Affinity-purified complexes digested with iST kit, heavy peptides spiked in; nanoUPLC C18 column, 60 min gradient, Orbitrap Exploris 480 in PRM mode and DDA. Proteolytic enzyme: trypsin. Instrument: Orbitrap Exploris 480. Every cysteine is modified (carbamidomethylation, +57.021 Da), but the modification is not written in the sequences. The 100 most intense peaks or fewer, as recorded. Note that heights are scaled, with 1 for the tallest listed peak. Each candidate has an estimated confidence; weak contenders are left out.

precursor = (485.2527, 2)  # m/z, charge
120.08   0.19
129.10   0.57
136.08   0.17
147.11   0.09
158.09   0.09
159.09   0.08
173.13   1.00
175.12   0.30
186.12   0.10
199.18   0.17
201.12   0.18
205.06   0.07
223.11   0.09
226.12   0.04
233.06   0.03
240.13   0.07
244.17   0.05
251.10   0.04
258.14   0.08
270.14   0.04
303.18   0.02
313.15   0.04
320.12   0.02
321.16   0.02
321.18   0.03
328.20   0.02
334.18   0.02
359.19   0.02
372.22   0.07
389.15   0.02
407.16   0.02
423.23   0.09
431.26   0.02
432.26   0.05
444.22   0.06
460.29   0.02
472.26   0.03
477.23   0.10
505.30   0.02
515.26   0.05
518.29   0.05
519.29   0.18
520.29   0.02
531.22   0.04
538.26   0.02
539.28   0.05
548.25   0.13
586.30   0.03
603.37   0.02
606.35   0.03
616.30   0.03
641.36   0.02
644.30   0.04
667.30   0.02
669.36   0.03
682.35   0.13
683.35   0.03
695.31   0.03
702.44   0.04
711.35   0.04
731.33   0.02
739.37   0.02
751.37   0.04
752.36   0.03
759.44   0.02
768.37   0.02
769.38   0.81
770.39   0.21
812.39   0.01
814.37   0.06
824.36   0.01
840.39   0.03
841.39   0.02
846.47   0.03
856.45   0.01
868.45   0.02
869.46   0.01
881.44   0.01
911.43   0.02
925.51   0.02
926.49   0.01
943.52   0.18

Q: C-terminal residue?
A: The residue is arginine (R).

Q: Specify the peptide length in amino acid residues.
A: Peptide length = 9 residues.

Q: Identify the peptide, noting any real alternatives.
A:
* TVSYSSLGR 0.99

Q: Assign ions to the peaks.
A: 173.13 -> a(2); 769.38 -> y(7); 175.12 -> y(1); 770.39 -> y(7) isotope; 201.12 -> b(2); 519.29 -> y(5); 136.08 -> imm. Y; 682.35 -> y(6); 223.11 -> SY-CO internal; 158.09 -> y(1)-NH3; 258.14 -> SLG internal; 240.13 -> SLG-H2O internal; 432.26 -> y(4); 251.10 -> SY internal; 270.14 -> b(3)-H2O; 751.37 -> y(7)-H2O; 752.36 -> y(7)-NH3; 683.35 -> y(6) isotope; 520.29 -> y(5) isotope; 328.20 -> y(3)-NH3; 868.45 -> y(8); 869.46 -> y(8) isotope
Likely also present: SRAEAESWYQTK, 3+, precursor 485.90. Ions: 147.11 -> y(1); 444.22 -> b(4); 515.26 -> b(5); 539.28 -> y(4); 644.30 -> b(6); 731.33 -> b(7); 812.39 -> y(6)